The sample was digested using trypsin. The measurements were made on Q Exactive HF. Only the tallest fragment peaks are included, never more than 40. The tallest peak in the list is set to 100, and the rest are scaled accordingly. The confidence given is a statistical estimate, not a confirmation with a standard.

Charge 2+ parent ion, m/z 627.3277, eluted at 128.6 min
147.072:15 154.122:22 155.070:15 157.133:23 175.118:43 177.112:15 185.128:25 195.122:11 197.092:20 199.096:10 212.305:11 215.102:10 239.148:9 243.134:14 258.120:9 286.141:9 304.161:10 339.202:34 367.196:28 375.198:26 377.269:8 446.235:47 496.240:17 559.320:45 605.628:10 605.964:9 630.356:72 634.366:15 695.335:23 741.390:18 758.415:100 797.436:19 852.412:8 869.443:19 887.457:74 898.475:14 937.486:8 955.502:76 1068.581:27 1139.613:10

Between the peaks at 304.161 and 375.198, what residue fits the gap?
The gap comes to 71.037. The residue that fits is alanine (A), residue mass 71.037.

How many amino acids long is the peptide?
Length: 12 residues.

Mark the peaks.
y1 +R (175.118); y2 +E (304.161); y3 +A (375.198); y4 +A (446.235); y5 +L (559.320); y6 +A (630.356); y7 +Q (758.415); y8 +E (887.457); b4 (367.196); b5 +E (496.240); b7 +QA (695.335); y7-NH3 (741.390); y8-H2O (869.443); a4 (339.202); internal-AL-CO (157.133); internal-AL (185.128); internal-LE (243.134)

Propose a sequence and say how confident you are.
1. [-17.0265]-QAALEQALAAER (0.99)

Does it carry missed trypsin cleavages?
None present.

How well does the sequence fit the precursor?
Theoretical m/z = 627.3279, thus error = -0.3 ppm.

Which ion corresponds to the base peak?
The peak at m/z 758.415 belongs to y7, i.e. the last 7 residues (QALAAER), charge 1+.